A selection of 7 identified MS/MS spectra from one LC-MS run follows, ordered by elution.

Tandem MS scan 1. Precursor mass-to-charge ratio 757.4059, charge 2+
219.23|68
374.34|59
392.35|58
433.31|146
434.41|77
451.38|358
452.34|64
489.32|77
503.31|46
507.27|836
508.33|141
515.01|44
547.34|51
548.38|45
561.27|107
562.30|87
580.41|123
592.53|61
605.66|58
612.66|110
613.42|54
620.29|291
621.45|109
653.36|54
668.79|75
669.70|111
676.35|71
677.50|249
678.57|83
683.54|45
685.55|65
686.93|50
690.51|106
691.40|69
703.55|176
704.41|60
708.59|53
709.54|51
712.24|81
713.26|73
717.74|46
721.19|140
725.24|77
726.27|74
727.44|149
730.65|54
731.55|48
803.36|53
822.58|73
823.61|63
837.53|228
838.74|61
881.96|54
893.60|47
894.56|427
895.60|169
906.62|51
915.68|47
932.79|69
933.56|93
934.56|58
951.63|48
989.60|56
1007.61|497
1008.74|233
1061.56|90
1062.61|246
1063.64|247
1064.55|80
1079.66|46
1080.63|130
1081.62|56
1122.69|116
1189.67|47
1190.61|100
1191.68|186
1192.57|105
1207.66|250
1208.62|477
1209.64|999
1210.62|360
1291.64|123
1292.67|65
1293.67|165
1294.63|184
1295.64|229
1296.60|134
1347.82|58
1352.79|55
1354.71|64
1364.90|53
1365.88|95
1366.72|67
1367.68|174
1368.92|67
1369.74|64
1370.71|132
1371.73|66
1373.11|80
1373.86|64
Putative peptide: [iTRAQ8plex]-SDLGPC[Carbamidomethyl]EK[iTRAQ8plex]
Chance of being right: 95%
Ion assignments: y1 at 451.38; y2 at 580.41; y4 at 837.53; y5 at 894.56; y6 at 1007.61; y7 at 1122.69; b1 at 392.35; b2 at 507.27; b3 at 620.29; b4 at 677.50; b6 at 934.56; b7 at 1063.64; y1-H2O at 433.31; y6-H2O at 989.60; b2-H2O at 489.32; a3 at 592.53; y1 iso1 at 452.34; b2 iso1 at 508.33; b3 iso1 at 621.45; b4 iso1 at 678.57; y5 iso1 at 895.60; y6 iso1 at 1008.74; b7 iso1 at 1064.55

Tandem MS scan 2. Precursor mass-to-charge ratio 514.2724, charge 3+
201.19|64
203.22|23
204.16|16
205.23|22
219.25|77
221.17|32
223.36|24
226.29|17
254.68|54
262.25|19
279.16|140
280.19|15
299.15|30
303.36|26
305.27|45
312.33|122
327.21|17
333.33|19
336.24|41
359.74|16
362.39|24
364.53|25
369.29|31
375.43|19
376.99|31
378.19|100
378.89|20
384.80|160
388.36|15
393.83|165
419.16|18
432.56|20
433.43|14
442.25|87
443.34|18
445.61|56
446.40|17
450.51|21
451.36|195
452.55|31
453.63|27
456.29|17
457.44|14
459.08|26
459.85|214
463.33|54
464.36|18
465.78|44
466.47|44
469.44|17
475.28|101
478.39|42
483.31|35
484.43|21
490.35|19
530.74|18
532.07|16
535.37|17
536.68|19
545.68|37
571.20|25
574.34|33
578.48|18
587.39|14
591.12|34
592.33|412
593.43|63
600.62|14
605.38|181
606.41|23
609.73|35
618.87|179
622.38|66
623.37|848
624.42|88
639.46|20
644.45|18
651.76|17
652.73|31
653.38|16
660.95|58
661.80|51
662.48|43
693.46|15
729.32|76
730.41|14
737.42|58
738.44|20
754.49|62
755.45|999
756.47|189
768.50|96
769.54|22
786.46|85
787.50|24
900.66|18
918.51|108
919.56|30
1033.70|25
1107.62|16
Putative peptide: [iTRAQ8plex]-GTEYYDGK[iTRAQ8plex]
Chance of being right: 99%
Ion assignments: y1 at 451.36; y2²⁺ at 254.68; y3 at 623.37; y3²⁺ at 312.33; y4 at 786.46; y4²⁺ at 393.83; y5²⁺ at 475.28; b1 at 362.39; b2 at 463.33; b3 at 592.33; b4 at 755.45; b4²⁺ at 378.19; b5 at 918.51; b5²⁺ at 459.85; y3-H2O at 605.38; y4-H2O at 768.50; y4-H2O²⁺ at 384.80; b3-H2O at 574.34; b4-H2O at 737.42; y1 iso1 at 452.55; b2 iso1 at 464.36; b3 iso1 at 593.43; y3 iso1 at 624.42; b4-H2O iso1 at 738.44; b4 iso1 at 756.47; y4-H2O iso1 at 769.54; y4 iso1 at 787.50; b5 iso1 at 919.56

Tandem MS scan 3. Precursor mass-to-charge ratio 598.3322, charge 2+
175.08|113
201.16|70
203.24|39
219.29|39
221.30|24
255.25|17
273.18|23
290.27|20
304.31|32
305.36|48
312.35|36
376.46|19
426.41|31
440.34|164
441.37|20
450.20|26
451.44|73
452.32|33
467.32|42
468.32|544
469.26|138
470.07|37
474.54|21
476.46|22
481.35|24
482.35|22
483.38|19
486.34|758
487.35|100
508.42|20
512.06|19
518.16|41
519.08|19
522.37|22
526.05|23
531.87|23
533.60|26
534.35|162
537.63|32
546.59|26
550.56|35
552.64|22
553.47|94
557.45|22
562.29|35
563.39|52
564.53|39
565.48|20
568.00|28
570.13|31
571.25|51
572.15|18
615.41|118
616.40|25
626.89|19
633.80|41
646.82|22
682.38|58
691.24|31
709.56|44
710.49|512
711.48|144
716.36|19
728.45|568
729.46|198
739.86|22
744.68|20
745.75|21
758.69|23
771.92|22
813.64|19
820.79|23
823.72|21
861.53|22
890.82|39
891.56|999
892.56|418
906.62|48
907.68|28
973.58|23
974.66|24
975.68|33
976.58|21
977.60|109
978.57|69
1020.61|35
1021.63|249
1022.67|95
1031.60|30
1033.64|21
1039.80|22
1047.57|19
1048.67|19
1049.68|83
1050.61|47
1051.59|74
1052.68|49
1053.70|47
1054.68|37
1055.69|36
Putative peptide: [iTRAQ8plex]-YLEPVDR
Chance of being right: 90%
Ion assignments: y1 at 175.08; y4 at 486.34; y5 at 615.41; y6 at 728.45; b1 at 468.32; b3 at 710.49; b5 at 906.62; b6 at 1021.63; y2-NH3 at 273.18; b2-H2O at 563.39; a1 at 440.34; a2 at 553.47; a3 at 682.38; y4 iso1 at 487.35; y5 iso1 at 616.40; b3 iso1 at 711.48; y6 iso1 at 729.46; b5 iso1 at 907.68; b6 iso1 at 1022.67

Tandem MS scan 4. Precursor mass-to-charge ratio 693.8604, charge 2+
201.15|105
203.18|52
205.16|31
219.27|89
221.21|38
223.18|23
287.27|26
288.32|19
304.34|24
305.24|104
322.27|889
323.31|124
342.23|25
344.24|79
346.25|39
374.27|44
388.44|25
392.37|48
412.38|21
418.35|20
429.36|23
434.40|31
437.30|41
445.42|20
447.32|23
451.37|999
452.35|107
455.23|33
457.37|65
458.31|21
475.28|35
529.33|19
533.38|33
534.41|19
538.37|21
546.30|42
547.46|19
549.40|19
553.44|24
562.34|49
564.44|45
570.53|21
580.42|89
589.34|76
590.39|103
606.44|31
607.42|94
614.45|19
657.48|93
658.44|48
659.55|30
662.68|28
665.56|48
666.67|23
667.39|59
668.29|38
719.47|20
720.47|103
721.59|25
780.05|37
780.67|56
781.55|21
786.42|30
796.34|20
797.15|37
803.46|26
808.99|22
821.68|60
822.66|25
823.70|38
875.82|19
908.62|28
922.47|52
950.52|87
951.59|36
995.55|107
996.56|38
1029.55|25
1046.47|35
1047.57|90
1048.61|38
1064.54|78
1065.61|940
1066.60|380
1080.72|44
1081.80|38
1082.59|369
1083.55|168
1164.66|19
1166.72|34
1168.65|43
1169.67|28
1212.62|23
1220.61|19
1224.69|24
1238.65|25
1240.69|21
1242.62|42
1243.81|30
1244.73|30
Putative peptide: [iTRAQ8plex]-SSQITEDFR
Chance of being right: 99%
Ion assignments: y2 at 322.27; y3 at 437.30; y5 at 667.39; y8 at 995.55; b1 at 392.37; b3 at 607.42; b4 at 720.47; b5 at 821.68; b6 at 950.52; b7 at 1065.61; b8 at 1212.62; y2-NH3 at 305.24; b3-H2O at 589.34; b3-NH3 at 590.39; b5-H2O at 803.46; b7-H2O at 1047.57; a2 at 451.37; b4 iso1 at 721.59; b5 iso1 at 822.66; b6 iso1 at 951.59; y8 iso1 at 996.56; b7 iso1 at 1066.60

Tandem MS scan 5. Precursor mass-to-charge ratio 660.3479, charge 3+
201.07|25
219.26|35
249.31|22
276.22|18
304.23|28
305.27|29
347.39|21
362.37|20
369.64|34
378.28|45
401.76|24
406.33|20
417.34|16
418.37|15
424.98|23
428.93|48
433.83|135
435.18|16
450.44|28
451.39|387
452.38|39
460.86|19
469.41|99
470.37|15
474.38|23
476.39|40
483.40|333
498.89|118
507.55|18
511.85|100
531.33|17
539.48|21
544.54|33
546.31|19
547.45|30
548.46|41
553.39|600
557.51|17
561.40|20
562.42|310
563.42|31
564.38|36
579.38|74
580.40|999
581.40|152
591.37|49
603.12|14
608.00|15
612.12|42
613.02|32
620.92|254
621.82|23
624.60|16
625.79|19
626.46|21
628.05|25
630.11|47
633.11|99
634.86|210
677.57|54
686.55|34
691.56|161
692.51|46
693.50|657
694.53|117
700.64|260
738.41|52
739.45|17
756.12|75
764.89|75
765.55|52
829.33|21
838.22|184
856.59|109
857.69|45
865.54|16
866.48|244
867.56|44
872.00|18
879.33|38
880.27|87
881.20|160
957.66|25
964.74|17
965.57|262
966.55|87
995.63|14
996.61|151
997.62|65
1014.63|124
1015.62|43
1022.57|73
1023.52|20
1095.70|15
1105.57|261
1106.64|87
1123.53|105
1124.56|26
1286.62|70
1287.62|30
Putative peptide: [iTRAQ8plex]-GNDM[Oxidation]QVGTYIEK[iTRAQ8plex]
Chance of being right: 99%
Ion assignments: y1 at 451.39; y2 at 580.40; y3 at 693.50; y4 at 856.59; y5 at 957.66; y6 at 1014.63; b1 at 362.37; b2 at 476.39; b3 at 591.37; b4 at 738.41; b5 at 866.48; b5²⁺ at 433.83; b6 at 965.57; b6²⁺ at 483.40; b7 at 1022.57; b7²⁺ at 511.85; b8 at 1123.53; b8²⁺ at 562.42; b9 at 1286.62; b10²⁺ at 700.64; b11²⁺ at 764.89; y6-H2O at 996.61; y6-H2O²⁺ at 498.89; b8-H2O at 1105.57; b8-H2O²⁺ at 553.39; b9-H2O²⁺ at 634.86; b10-H2O²⁺ at 691.56; y1 iso1 at 452.38; y2 iso1 at 581.40; y3 iso1 at 694.53; b4 iso1 at 739.45; y4 iso1 at 857.69; b5 iso1 at 867.56; b6 iso1 at 966.55; y6 iso1 at 1015.62; b7 iso1 at 1023.52; b8-H2O iso1 at 1106.64; b8 iso1 at 1124.56; b9 iso1 at 1287.62

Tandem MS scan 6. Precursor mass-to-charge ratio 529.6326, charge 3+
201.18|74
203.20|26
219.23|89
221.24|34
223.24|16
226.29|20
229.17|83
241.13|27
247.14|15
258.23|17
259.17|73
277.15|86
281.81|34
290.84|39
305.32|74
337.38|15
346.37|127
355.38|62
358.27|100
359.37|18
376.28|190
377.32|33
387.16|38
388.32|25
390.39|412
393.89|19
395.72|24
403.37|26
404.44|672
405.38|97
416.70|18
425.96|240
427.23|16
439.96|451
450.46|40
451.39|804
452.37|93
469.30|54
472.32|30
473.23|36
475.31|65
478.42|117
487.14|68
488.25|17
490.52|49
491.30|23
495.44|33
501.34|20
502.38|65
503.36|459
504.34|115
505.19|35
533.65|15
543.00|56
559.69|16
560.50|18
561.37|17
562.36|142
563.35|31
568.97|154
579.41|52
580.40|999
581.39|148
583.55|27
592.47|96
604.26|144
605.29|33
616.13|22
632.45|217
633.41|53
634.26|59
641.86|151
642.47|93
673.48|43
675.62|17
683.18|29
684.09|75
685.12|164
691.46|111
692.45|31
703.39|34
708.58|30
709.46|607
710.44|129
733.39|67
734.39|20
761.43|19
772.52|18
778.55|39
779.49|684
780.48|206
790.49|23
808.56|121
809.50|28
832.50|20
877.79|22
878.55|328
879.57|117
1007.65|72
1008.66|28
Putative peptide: [iTRAQ8plex]-VVEM[Oxidation]VEEK[iTRAQ8plex]
Chance of being right: 99%
Ion assignments: y1 at 451.39; y2 at 580.40; y3 at 709.46; y4 at 808.56; y5²⁺ at 478.42; y6²⁺ at 543.00; y7²⁺ at 592.47; b1 at 404.44; b2 at 503.36; b3 at 632.45; b4 at 779.49; b4²⁺ at 390.39; b5 at 878.55; b5²⁺ at 439.96; b6 at 1007.65; b7²⁺ at 568.97; y2-H2O at 562.36; y3-H2O at 691.46; a1 at 376.28; b1 iso1 at 405.38; y1 iso1 at 452.37; y2 iso1 at 581.39; b3 iso1 at 633.41; y3 iso1 at 710.44; b4 iso1 at 780.48; y4 iso1 at 809.50; b5 iso1 at 879.57; b6 iso1 at 1008.66

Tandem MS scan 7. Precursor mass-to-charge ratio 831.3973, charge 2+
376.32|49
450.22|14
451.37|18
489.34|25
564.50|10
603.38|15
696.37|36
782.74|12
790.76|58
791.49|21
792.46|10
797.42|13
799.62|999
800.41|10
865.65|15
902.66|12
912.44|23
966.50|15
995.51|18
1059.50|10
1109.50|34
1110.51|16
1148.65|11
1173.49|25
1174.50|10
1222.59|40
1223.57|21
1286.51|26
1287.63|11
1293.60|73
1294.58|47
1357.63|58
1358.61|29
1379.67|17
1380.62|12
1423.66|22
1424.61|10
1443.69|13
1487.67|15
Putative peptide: [iTRAQ8plex]-ALNM[Oxidation]SEFVC[Carbamidomethyl]DR
Chance of being right: 90%
Ion assignments: y3 at 450.22; y5 at 696.37; y7 at 912.44; y9 at 1173.49; y10 at 1286.51; b1 at 376.32; b2 at 489.34; b3 at 603.38; b6 at 966.50; b10 at 1487.67; y9 iso1 at 1174.50; y10 iso1 at 1287.63

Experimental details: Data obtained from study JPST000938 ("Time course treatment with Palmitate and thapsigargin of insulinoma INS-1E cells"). The sample is from Rattus rattus. Experimental condition: material: INS-1E insulinoma cells; strain: INS-1E. Enzyme used for proteolysis: trypsin. Instrument: LTQ Orbitrap Velos, CID. Fragment masses are of low resolution, good to about 0.5 m/z.